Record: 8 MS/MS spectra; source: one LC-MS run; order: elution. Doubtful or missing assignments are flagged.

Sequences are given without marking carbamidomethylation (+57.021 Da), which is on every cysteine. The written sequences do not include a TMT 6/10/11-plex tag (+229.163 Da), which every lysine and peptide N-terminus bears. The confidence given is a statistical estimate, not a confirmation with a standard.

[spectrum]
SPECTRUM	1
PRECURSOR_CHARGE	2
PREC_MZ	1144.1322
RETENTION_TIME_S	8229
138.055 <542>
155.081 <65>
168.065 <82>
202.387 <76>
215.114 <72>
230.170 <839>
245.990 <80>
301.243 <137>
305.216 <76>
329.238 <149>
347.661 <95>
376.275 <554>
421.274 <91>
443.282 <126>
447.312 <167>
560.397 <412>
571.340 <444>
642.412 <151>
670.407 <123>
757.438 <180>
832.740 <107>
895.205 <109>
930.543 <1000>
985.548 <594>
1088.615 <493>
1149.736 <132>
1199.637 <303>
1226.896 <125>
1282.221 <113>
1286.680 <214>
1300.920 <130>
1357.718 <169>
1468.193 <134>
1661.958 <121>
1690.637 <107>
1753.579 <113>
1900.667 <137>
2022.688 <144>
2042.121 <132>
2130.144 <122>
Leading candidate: VGGQVSVEVDSAPGTDLAK
Assignment confidence: 99%
Mods: only the fixed ones
Precursor mass error: +1.1 ppm
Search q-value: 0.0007
Fragment ions:
int PG	155.081
intact tag	230.170
a1	301.243
b1	329.238
y1	376.275
b3	443.282
y2	447.312
y3	560.397
b4	571.340
a5	642.412
b5	670.407
b6	757.438
y7	930.543
b8	985.548
y9	1088.615
b10	1199.637
b11	1286.680
b12	1357.718

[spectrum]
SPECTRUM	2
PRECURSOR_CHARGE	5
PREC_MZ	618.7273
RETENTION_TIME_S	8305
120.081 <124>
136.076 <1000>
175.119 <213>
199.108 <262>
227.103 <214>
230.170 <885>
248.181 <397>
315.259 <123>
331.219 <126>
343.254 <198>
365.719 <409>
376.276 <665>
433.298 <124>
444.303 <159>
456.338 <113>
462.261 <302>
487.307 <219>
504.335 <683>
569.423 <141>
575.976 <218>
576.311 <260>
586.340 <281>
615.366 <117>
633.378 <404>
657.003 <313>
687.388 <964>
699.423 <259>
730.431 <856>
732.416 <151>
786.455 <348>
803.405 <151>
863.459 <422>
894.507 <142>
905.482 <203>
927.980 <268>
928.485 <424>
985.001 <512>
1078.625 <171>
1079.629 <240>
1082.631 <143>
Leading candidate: TLAGDVHIVRGDFDENLNYPEQK at M+1
Assignment confidence: 95%
Mods: only the fixed ones
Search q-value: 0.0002
Fragment ions:
imm F	120.081
imm Y	136.076
int PE-CO	199.108
int PE	227.103
intact tag	230.170
b1	331.219
y4^2+	365.719
y1	376.276
b2	444.303
b7^2+	462.261
y2-NH3	487.307
y2	504.335
b14^3+	575.976
b14^3+ 13C	576.311
y3-H2O	615.366
y3	633.378
b16^3+	657.003
b5	687.388
y4	730.431
b12^2+	732.416
b6	786.455
b14^2+	863.459
b15^2+	927.980
b15^2+ 13C	928.485
b16^2+	985.001

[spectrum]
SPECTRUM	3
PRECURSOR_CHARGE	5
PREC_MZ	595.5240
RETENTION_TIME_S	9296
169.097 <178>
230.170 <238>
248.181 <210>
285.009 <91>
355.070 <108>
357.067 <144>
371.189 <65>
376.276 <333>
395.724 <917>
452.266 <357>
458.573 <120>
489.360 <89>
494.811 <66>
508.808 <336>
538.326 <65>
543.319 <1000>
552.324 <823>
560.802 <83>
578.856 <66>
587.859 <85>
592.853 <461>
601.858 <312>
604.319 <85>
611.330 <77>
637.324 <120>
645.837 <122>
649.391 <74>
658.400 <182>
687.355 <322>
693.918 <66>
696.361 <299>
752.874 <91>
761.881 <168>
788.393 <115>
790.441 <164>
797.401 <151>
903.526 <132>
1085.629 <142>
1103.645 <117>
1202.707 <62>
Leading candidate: RFAADIISVLAMTM[+15.9949]SGERECLK at M+1
Assignment confidence: 55%
Alternatives: RFAADIISVLAM[+15.9949]TMSGERECLK at M+1 (45%)
Fragment ions for the first candidate:
intact tag	230.170
int AADI	371.189
y1	376.276
b5^2+	395.724
b6^2+	452.266
y2	489.360
b7^2+	508.808
b8-H2O^2+	543.319
b8^2+	552.324
y7^2+	560.802
b9-H2O^2+	592.853
b9^2+	601.858
y8^2+	604.319
y3	649.391
b10^2+	658.400
b11^2+	693.918
b5	790.441
b6	903.526
b8-H2O	1085.629
b8	1103.645
b9	1202.707

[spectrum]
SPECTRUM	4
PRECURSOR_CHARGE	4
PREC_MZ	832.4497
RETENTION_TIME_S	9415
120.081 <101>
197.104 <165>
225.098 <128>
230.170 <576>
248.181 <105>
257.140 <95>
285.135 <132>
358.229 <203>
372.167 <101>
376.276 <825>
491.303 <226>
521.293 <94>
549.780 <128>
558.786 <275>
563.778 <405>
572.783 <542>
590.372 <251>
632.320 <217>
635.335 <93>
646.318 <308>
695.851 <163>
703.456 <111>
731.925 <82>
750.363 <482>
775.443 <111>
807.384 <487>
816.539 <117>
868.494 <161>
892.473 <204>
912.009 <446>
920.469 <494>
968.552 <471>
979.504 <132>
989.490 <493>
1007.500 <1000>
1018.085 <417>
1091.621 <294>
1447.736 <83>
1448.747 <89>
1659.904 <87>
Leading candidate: QYNDGLSHFVISSVSPTRYELIVDK at M+1
Assignment confidence: 99%
Mods: only the fixed ones
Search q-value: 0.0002
Fragment ions:
imm F	120.081
int SH-CO	197.104
int SH	225.098
intact tag	230.170
int HF-CO	257.140
int HF	285.135
b1	358.229
int SHF	372.167
y1	376.276
y2	491.303
b2	521.293
b8-H2O^2+	563.778
b8^2+	572.783
y3	590.372
b3	635.335
b9^2+	646.318
b10^2+	695.851
y4	703.456
y10^2+	731.925
b4	750.363
y11^2+	775.443
b5	807.384
y5	816.539
y13^2+	868.494
a6	892.473
y14^2+	912.009
b6	920.469
y15^2+	968.552
a7	979.504
b7-H2O	989.490
b7	1007.500
y16^2+	1018.085
y17^2+	1091.621

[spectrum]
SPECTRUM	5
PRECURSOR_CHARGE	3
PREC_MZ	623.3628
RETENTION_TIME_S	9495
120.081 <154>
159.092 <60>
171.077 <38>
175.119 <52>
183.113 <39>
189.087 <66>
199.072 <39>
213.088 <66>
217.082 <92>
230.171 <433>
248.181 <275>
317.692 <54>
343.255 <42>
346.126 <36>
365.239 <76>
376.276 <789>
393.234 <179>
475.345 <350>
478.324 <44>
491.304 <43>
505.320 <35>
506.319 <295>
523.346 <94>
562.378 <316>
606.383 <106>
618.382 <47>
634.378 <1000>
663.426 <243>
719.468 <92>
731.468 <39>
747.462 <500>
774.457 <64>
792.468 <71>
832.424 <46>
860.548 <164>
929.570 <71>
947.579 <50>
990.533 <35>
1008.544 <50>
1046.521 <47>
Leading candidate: YLQILSEETSVK
Assignment confidence: 99%
Mods: only the fixed ones
Precursor mass error: -2.3 ppm
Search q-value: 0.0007
Fragment ions:
int TS-H2O	171.077
int TS	189.087
int SE-H2O	199.072
int SE	217.082
intact tag	230.171
int SEE	346.126
a1	365.239
y1	376.276
b1	393.234
y2	475.345
a2	478.324
b2	506.319
y3	562.378
a3	606.383
b3	634.378
y4	663.426
a4	719.468
b4	747.462
y5-H2O	774.457
y5	792.468
b5	860.548
b6-H2O	929.570
b6	947.579
y7-H2O	990.533
y7	1008.544

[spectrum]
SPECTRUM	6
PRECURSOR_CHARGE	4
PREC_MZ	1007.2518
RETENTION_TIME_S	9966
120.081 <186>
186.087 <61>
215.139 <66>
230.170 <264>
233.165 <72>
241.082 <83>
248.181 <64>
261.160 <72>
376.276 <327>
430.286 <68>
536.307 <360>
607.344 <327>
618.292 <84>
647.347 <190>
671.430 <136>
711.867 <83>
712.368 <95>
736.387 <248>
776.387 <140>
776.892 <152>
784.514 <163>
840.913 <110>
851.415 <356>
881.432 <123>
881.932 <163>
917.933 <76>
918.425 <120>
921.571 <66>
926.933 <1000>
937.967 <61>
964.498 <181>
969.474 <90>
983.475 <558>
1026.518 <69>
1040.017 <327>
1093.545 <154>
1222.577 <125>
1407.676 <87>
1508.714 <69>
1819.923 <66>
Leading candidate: TVIQIHM[+15.9949]CEEEEGDLLLFLTGQEEIDEACK at M+2
Assignment confidence: 90%
Mods: oxidation on M7
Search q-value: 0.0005
Fragment ions:
imm F	120.081
int GQ	186.087
int LT	215.139
intact tag	230.170
int LF-CO	233.165
int LF	261.160
y1	376.276
b2	430.286
y2	536.307
y3	607.344
b4	671.430
y4	736.387
b5	784.514
y5	851.415
b6	921.571
y6	964.498
y7	1093.545
y8	1222.577
y10	1407.676
y11	1508.714

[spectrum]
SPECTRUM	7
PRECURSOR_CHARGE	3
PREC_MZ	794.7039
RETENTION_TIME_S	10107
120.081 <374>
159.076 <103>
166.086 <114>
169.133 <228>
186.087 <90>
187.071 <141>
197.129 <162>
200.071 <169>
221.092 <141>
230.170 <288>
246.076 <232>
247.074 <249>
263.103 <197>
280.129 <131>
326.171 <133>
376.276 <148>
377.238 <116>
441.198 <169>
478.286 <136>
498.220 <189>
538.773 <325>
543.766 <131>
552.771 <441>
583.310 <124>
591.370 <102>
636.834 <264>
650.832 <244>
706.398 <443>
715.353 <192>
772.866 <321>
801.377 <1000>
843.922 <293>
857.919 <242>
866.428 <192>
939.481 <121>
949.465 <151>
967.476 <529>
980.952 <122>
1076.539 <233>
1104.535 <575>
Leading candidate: FTLDCTHPVEDGIMDAANF
Assignment confidence: 99%
Mods: only the fixed ones
Precursor mass error: +1.2 ppm
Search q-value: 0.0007
Fragment ions:
imm F	120.081
int DA-CO	159.076
y1	166.086
int PV-CO	169.133
int AN	186.087
int DA	187.071
int PV	197.129
intact tag	230.170
int MD	247.074
y2-NH3	263.103
y2	280.129
int PVE	326.171
b1	377.238
int PVED	441.198
b2	478.286
int PVEDG	498.220
b7-H2O^2+	543.766
b7^2+	552.771
b3	591.370
b9^2+	650.832
b4	706.398
b10^2+	715.353
b11^2+	772.866
b12^2+	801.377
b13^2+	857.919
b5	866.428
a6	939.481
b6-H2O	949.465
b6	967.476
b15^2+	980.952
a7	1076.539
b7	1104.535

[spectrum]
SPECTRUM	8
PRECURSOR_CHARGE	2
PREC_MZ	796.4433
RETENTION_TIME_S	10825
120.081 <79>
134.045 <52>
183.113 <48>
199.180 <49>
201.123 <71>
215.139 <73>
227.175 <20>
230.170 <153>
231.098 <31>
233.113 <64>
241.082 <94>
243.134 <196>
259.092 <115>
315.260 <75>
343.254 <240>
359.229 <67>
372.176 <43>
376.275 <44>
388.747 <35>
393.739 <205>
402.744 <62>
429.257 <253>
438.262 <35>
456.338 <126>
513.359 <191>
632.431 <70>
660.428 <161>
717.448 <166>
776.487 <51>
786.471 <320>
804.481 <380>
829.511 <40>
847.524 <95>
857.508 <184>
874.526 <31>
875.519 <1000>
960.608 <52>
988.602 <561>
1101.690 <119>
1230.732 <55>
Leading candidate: IIGFGSALLEEVD
Assignment confidence: 99%
Mods: only the fixed ones
Precursor mass error: +0.8 ppm
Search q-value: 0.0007
Fragment ions:
imm F	120.081
y1	134.045
int LL-CO	199.180
int LE-CO	215.139
int LL	227.175
intact tag	230.170
int EE-CO	231.098
y2	233.113
int EE-H2O	241.082
int LE	243.134
int EE	259.092
a1	315.260
b1	343.254
int LEE	372.176
b2	456.338
b3	513.359
a4	632.431
b4	660.428
b5	717.448
a6	776.487
b6-H2O	786.471
b6	804.481
a7	847.524
b7-H2O	857.508
b7	875.519
a8	960.608
b8	988.602
b9	1101.690
b10	1230.732

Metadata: Species sampled: Homo sapiens. Recorded for this sample: material: lung tissue; clinical group: never-smoker lung adenocarcinoma without EGFR or ALK alteration; extract: tryptic peptides, high-pH reversed-phase fraction, global proteome; fraction: 6. Proteolytic enzyme: trypsin. How were the spectra acquired? On Q Exactive, using HCD.